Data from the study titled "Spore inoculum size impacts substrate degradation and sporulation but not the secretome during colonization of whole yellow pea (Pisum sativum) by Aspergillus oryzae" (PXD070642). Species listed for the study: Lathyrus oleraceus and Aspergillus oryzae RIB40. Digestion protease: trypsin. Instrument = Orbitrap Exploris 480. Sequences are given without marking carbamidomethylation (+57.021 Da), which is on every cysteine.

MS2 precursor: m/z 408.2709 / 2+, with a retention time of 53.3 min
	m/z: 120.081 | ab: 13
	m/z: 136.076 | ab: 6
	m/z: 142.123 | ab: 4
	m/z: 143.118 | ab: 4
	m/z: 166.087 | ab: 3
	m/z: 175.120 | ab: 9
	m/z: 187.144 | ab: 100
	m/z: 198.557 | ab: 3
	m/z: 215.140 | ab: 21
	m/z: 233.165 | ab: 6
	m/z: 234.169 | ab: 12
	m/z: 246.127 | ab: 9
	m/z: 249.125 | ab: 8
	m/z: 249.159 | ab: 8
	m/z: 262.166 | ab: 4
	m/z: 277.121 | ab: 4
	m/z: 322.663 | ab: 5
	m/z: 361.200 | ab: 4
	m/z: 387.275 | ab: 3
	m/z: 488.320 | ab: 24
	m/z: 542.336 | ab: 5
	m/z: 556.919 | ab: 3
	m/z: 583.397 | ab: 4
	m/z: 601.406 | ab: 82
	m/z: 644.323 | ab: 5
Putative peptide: TILTLVR
P(correct): 95%
Other candidates: nothing close
Elemental formula: C37H70N10O10 | Calculated monoisotopic mass: 814.5276 Da | Mass error: -0.5 ppm | Bonds covered: 4 of 6 | Specificity: one end was not made by the enzyme | Residues whose order the peaks leave open: T1-I2, L5-V6
What each peak is:
175.120: y1
187.144: a2
215.140: b2
387.275: y3
488.320: y4
583.397: y5-H2O
601.406: y5